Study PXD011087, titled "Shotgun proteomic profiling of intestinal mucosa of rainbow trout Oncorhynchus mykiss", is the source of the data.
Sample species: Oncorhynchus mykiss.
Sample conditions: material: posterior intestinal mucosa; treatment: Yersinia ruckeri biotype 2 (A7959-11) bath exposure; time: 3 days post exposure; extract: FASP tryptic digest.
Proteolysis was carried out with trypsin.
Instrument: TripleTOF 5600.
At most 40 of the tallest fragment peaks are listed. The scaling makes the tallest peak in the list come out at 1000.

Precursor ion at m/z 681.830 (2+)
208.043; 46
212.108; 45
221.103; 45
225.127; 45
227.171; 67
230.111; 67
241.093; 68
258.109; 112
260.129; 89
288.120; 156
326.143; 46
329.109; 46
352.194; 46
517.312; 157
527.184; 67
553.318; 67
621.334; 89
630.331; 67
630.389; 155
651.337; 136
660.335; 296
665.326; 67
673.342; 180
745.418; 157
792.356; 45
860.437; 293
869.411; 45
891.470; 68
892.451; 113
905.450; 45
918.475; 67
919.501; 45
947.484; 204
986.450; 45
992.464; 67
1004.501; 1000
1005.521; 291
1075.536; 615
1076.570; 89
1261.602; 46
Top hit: TGEAGSDDILQTR
P(correct): 0.99
Other contenders: none
Theoretical neutral mass: 1361.6423 Da | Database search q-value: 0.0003 | Residues whose order the peaks leave open: G2-E3, L10-R13
Ions assigned:
517.312  y4
630.389  y5
745.418  y6
860.437  y7
947.484  y8
1004.501  y9
1075.536  y10
1261.602  y12
288.120  b3
260.129  a3
258.109  int. GEA